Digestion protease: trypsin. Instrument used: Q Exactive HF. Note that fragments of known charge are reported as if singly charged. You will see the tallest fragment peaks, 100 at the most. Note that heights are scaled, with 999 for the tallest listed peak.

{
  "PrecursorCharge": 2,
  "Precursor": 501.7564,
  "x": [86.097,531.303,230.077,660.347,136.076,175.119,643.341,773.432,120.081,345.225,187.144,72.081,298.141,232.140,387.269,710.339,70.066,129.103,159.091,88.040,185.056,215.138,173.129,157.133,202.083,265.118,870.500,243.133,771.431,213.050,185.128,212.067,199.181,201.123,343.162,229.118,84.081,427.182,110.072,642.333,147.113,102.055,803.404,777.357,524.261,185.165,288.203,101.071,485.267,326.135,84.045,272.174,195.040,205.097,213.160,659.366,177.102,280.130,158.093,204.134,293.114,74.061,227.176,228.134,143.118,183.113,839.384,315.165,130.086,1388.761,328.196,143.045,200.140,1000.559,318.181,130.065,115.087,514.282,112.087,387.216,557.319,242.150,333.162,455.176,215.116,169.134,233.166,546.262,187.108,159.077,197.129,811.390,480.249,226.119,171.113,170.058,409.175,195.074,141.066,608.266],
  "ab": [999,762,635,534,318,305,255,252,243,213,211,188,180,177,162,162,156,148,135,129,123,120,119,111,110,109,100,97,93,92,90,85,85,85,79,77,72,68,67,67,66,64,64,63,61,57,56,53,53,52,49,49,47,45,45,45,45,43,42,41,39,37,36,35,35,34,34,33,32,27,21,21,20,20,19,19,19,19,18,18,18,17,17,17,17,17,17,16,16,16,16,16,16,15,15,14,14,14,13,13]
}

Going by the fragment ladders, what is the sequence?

Precursor record: m/z 501.7564 | charge 2+ | neutral mass 1001.498 Da.

From the C-terminus, the y series, with water plus one proton (19.018) as its origin:
y1 175.119: +156.101 = R
y2 232.140: +57.021 = G
y3 345.225: +113.085 = L/I
y4 531.303: +186.078 = W
y5 660.347: +129.044 = E
y6 773.432: +113.085 = L/I
MH+ exceeds the last y ion by 229.07, corresponding to tentatively D + N, order unknown

b ladder as read from the N-terminus, with a proton (1.007) as the base:
b2 230.077: +229.070 = tentatively D + N, order unknown
b3 343.162: +113.085 = L/I

The steps fix (229.070 Da)LEWLGR, where a mass stands for residues that they leave open. Leu and Ile weigh the same, so both are written L.

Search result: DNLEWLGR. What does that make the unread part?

DN accounts for the 229.070 gap (calc. 229.070).
The peptide's calculated mass is 1001.493 Da.

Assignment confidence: 0.90
Labelled peaks: 175.119 [y1]; 232.140 [y2]; 345.225 [y3]; 531.303 [y4]; 660.347 [y5]; 773.432 [y6]; 387.216 [y6^2+]; 230.077 [b2]; 343.162 [b3]; 158.093 [y1-17]; 215.116 [y2-17]; 328.196 [y3-17]; 514.282 [y4-17]; 642.333 [y5-18]; 212.067 [b2-18]; 213.050 [b2-17]; 326.135 [b3-17]; 455.176 [b4-17]; 88.040 [a1]; 202.083 [a2]; 315.165 [a3]; 143.118 [LG-28 internal]; 171.113 [LG internal]; 200.140 [NL-28 internal]; 215.138 [LE-28 internal]; 228.134 [NL internal]; 243.133 [LE internal]; 84.045 [imm(E-18)]; 86.097 [imm(L/I)]; 102.055 [imm(E)]; 112.087 [imm(R-17)]; 159.091 [imm(W)]